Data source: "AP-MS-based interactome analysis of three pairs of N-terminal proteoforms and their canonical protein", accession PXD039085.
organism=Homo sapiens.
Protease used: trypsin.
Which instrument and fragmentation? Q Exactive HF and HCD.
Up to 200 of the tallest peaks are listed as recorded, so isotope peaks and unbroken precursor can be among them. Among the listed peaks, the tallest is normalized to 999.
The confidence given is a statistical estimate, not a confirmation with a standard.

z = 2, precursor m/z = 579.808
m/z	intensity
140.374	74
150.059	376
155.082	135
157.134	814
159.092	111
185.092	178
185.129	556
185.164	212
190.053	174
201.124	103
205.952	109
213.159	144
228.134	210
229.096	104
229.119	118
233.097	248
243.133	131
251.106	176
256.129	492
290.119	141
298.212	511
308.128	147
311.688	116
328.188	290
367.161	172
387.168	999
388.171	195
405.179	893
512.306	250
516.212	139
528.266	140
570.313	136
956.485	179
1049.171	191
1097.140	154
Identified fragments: y1 at 150.059, y2 at 251.106, y3 at 308.128, y4 at 405.179, b2 at 185.129, b3 at 298.212, b5 at 512.306, y2-H2O at 233.097, y3-H2O at 290.119, y4-H2O at 387.168, y5-H2O at 516.212, y9-H2O at 956.485, a2 at 157.134, int. PG at 155.082, int. LV-CO at 185.164, int. DL-CO at 201.124, int. LV at 213.159, int. DL at 229.119, int. LE at 243.133, int. PGT at 256.129, int. LVD at 328.188, y4-H2O+i at 388.171
Ranked matches:
1. AILVDLEPGTM	confident
Mods: none | Formula: C51H87N11O17S | Explained intensity: 79% | Measured neutral mass: 1157.601 Da | Termini: one end was not made by the enzyme